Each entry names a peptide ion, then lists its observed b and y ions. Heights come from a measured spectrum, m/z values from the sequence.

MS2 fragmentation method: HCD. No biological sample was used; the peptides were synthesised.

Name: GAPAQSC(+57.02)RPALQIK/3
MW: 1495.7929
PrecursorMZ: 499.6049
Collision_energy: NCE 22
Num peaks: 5
129.0659 11 b2
536.8002 11 y9 2+
600.8295 21 y10 2+
636.3481 21 y11 2+
684.8745 100 y12 2+

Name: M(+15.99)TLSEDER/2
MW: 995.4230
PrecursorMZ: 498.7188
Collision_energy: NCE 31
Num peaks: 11
175.1190 10 y1
249.0903 37 b2
304.1616 60 y2
362.1744 9 b3
374.6772 1 y6 2+
419.1885 15 y3
449.2065 2 b4
548.2311 18 y4
635.2631 100 y5
748.3472 69 y6
849.3948 19 y7

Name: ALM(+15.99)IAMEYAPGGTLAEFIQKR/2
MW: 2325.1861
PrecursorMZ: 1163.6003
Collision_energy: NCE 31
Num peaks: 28
175.1190 6 y1
185.1284 2 b2
303.2139 2 y2
332.1638 21 b3
431.2725 3 y3
445.2479 7 b4
516.2850 14 b5
544.3566 2 y4
647.3255 4 b6
658.8697 2 y12 2+
691.4250 5 y5
694.3882 3 y13 2+
776.3681 9 b7
820.4676 3 y6
891.5047 3 y7
939.4315 4 b8
941.4800 2 y17 2+
1004.5887 3 y8
1010.4686 5 b9
1071.5398 2 y19 2+
1162.6578 3 y10
1219.6793 3 y11
1316.7321 100 y12
1387.7692 33 y13
1550.8325 25 y14
1679.8751 11 y15
1810.9156 12 y16
1881.9528 8 y17

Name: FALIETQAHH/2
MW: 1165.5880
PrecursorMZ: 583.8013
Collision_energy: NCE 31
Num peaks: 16
156.0768 15 y1
219.1128 100 b2
293.1357 15 y2
332.1969 66 b3
361.6645 2 y6 2+
364.1728 12 y3
418.2065 13 y7 2+
445.2809 6 b4
474.7485 19 y8 2+
492.2314 6 y4
510.2671 8 y9 2+
593.2791 39 y5
722.3217 97 y6
835.4057 65 y7
948.4897 33 y8
1019.5269 8 y9

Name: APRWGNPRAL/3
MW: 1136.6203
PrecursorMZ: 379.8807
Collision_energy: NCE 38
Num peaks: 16
132.1019 53 y1
169.0972 2 b2
203.1390 4 y2
228.6501 12 y4 2+
256.1424 2 b4 2+
325.1983 15 b3
359.2401 15 y3
456.2929 100 y4
485.2725 9 y8 2+
511.2776 4 b4
533.7989 32 y9 2+
568.2991 13 b5
570.3358 7 y5
627.3573 12 y6
682.3420 4 b6
813.4366 20 y7

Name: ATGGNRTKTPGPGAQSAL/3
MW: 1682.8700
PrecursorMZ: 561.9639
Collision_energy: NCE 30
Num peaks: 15
132.1019 96 y1
173.0921 30 b2
203.1390 31 y2
444.2383 8 b9 2+
633.8311 22 b14 2+
643.3409 7 y7
697.8604 59 b15 2+
727.8892 9 y15 2+
741.3764 74 b16 2+
756.3999 60 y16 2+
776.8950 100 b17 2+
786.4217 13 b8
797.4152 10 y9
806.9237 12 y17 2+
887.4694 10 b9

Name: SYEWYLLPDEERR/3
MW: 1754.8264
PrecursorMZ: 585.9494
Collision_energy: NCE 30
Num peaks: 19
175.1190 13 y1
251.1026 37 b2
295.1562 5 y4 2+
331.2201 9 y2
380.1452 16 b3
401.1961 26 y6 2+
457.7382 24 y7 2+
460.2627 2 y3
514.2802 38 y8 2+
566.2245 4 b4
589.3052 8 y4
595.8118 78 y9 2+
688.8515 100 y10 2+
704.3322 1 y5
753.3728 99 y11 2+
801.3849 14 y6
834.9045 3 y12 2+
914.4690 3 y7
1027.5531 2 y8

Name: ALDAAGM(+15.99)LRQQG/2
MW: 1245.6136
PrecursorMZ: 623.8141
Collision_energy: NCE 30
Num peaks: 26
185.1284 46 b2
204.0979 8 y2
300.1554 83 b3
332.1565 5 y3
371.1925 33 b4
403.2029 3 y7 2+
438.7214 9 y8 2+
442.2296 19 b5
458.2395 2 b9 2+
474.2400 6 y9 2+
488.2576 28 y4
499.2511 4 b6
522.2687 4 b10 2+
531.7535 6 y10 2+
586.2980 6 b11 2+
588.2955 5 y11 2+
601.3416 22 y5
646.2865 4 b7
748.3770 11 y6
759.3705 4 b8
805.3985 100 y7
876.4356 62 y8
915.4717 11 b9
947.4727 29 y9
1043.5303 7 b10
1062.4996 50 y10

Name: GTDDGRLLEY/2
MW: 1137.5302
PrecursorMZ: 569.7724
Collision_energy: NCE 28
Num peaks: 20
159.0764 31 b2
182.0812 88 y1
274.1034 5 b3
311.1237 14 y2
358.1721 2 b7 2+
389.1303 6 b4
414.7141 4 b8 2+
424.2078 3 y3
479.2354 11 b9 2+
490.7378 2 y8 2+
537.2919 1 y4
541.2617 4 y9 2+
602.2529 11 b6
693.3930 3 y5
715.3369 20 b7
750.4145 29 y6
828.4210 86 b8
865.4414 34 y7
957.4636 100 b9
980.4683 88 y8

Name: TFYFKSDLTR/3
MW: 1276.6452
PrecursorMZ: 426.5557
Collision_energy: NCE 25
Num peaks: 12
175.1190 2 y1
249.1234 12 b2
276.1666 5 y2
360.2060 17 y6 2+
389.2507 7 y3
433.7402 24 y7 2+
504.2776 5 y4
515.2719 100 y8 2+
588.8060 23 y9 2+
591.3097 29 y5
719.4046 23 y6
866.4730 6 y7